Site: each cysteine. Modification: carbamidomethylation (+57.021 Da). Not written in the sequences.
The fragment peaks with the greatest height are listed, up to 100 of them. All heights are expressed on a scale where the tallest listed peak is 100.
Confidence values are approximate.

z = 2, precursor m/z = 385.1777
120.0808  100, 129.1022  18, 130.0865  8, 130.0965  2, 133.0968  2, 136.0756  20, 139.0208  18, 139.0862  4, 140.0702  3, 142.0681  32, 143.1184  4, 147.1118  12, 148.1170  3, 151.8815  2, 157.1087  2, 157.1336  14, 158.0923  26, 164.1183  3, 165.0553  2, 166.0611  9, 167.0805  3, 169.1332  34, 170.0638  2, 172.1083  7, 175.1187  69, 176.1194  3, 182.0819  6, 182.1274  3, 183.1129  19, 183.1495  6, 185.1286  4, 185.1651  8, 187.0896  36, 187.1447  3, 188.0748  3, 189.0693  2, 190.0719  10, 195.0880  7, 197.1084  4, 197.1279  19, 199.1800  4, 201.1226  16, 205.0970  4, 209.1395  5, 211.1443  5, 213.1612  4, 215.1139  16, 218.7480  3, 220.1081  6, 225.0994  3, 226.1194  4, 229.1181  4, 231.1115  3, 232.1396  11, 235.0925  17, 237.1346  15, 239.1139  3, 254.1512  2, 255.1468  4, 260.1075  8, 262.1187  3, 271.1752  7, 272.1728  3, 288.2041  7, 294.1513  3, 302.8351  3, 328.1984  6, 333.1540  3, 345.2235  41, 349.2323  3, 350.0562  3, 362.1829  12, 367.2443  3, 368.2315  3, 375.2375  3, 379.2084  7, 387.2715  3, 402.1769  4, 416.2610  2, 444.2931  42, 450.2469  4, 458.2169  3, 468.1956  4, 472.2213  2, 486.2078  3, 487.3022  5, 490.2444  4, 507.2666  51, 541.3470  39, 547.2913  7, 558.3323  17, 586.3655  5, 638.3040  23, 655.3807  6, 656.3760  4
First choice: MMGAFGR
Assignment confidence: 99%
Next best: none
Modified residues: none
Error: -0.3 ppm
Cleavages seen: 6 of 6
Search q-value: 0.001
Observed mass: 768.341 Da
Assignments: y1 +R (175.1187); y2 +G (232.1396); y3 +F (379.2084); y4 +A (450.2469); y5 +G (507.2666); y6 +M (638.3040); y1-H2O (157.1087); y1-NH3 (158.0923); y2-NH3 (215.1139); y3-NH3 (362.1829); y5-NH3 (490.2444); a2 (235.0925); MGA internal (260.1075); GAFG internal (333.1540); immonium F (120.0808)

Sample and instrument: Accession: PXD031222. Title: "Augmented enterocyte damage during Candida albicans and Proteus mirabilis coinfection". Organisms in this study: Candida albicans and Proteus mirabilis HI4320. The sample: strain: HI4320; medium: KBM cell culture medium; treatment: none (unconditioned medium); time: 5 h. Digestion: trypsin. The mass spectrometer used for acquisition was Q Exactive HF.